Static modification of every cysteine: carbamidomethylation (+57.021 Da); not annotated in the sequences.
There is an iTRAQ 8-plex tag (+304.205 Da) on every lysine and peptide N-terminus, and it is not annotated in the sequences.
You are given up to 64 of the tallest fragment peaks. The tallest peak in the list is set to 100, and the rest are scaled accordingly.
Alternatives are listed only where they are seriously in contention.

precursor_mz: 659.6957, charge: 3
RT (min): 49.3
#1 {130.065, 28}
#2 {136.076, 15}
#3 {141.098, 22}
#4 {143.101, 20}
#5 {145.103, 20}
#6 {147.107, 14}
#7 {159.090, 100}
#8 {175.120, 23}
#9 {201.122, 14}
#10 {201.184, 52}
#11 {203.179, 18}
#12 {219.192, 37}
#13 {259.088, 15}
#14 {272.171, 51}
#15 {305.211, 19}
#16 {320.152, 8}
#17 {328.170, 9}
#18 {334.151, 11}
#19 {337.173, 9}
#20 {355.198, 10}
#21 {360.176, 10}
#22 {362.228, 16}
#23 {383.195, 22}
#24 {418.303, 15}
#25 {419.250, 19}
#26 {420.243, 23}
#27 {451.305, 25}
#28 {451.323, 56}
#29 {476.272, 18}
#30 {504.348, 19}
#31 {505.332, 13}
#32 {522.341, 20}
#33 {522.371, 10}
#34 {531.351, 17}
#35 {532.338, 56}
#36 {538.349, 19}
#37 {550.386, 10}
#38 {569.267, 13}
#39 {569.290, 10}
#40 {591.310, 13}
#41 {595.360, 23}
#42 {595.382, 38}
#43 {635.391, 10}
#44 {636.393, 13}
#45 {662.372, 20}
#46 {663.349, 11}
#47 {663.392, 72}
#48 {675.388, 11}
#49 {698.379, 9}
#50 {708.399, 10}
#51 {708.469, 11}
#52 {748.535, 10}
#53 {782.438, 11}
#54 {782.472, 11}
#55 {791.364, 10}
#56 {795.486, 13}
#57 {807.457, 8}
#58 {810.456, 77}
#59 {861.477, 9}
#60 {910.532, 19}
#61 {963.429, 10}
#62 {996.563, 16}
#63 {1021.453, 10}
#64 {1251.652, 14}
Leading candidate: GGLMFWADSLGSK
Probability: 0.50
Alternatives: GGIMFWADSLGSK (prob. 0.50)
Mass alone cannot separate the I and L versions.
Fragment ions under the best match: 159.090 imm W | 362.228 b1 | 419.250 b2 | 451.323 y1 | 504.348 a3 | 532.338 b3 | 538.349 y2 | 595.382 y3 | 635.391 a4 | 663.392 b4 | 708.469 y4 | 795.486 y5 | 810.456 b5 | 910.532 y6

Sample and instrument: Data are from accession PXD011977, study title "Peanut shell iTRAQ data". Sample origin: Arachis hypogaea. Conditions of this sample: run type: fraction series; material: shell; extract: high-pH reversed-phase peptide fraction; itraq channels: mixed treatment conditions. The digest was prepared with trypsin. For these measurements the instrument was TripleTOF 5600.